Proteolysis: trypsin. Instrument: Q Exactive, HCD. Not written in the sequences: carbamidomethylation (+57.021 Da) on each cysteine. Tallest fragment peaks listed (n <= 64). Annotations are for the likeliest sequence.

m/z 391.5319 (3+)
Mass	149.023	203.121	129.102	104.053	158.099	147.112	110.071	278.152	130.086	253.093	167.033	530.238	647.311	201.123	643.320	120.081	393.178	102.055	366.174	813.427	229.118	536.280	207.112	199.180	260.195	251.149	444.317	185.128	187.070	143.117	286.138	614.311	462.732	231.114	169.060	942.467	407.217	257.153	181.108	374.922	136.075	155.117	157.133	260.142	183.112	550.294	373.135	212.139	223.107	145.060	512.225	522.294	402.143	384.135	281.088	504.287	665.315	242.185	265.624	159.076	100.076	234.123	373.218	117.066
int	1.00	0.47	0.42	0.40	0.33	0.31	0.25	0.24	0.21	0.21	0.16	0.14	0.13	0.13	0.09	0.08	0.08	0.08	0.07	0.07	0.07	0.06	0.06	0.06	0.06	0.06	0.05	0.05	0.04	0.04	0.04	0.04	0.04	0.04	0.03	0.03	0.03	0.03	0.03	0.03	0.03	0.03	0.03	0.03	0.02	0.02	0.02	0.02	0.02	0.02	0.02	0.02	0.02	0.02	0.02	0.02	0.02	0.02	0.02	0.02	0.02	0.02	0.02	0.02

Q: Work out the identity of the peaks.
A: 203.12 = a2, 129.10 = y1-H2O, 104.05 = imm. M, 147.11 = y1, 110.07 = imm. H, 278.15 = y2, 130.09 = y1-NH3, 530.24 = y4, 643.32 = y5, 393.18 = y3, 102.06 = imm. E, 366.17 = int LHD, 813.43 = y7, 286.14 = int VEG, 462.73 = y8-H2O++, 231.11 = b2, 942.47 = y8, 407.22 = y7++, 260.14 = y2-H2O, 512.23 = y4-H2O, 384.14 = int HDM, 265.62 = y4++

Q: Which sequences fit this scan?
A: MVEGLLHDMK
Reliability: very high, 99%